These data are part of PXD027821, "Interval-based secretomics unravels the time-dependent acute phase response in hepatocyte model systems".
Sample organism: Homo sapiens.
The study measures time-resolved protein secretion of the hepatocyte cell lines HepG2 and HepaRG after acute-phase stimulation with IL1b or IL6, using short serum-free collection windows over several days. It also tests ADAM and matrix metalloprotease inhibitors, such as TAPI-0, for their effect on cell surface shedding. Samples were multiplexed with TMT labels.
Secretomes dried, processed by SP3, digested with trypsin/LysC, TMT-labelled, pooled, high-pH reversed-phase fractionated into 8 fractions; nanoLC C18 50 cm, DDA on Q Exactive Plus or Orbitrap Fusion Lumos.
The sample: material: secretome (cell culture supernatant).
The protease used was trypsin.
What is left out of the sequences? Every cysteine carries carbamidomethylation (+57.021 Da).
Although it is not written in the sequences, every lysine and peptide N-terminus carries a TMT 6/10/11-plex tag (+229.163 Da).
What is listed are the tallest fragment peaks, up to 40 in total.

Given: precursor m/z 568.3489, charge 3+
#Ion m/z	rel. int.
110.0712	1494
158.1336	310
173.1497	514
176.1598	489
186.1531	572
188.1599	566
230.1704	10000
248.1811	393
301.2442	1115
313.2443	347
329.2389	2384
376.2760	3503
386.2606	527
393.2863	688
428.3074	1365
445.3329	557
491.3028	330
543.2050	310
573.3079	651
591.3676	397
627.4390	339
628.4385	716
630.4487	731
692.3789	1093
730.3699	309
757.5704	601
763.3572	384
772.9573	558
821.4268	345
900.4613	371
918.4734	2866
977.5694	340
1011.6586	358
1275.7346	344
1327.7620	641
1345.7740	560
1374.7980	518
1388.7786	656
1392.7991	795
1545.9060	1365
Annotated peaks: 230.1704 intact tag | 301.2442 a1 | 329.2389 b1 | 376.2760 y1 | 393.2863 b3++ | 428.3074 b2 | 491.3028 y2 | 543.2050 int(PESND) | 692.3789 y4 | 757.5704 a3 | 821.4268 y5 | 900.4613 y6-H2O | 918.4734 y6 | 1011.6586 b5 | 1275.7346 y7 | 1327.7620 b8 | 1374.7980 y8
Ranking:
1. VVKPESNDK: firm
Formula: C67[13C]12H134N15[15N]3O22
Theoretical neutral mass: 1702.0234 Da
Intensity explained: 66%
Bonds covered: 7 of 8
Species: Homo sapiens
Observed mass: 1702.025 Da
Residues whose order the peaks leave open: S6-N7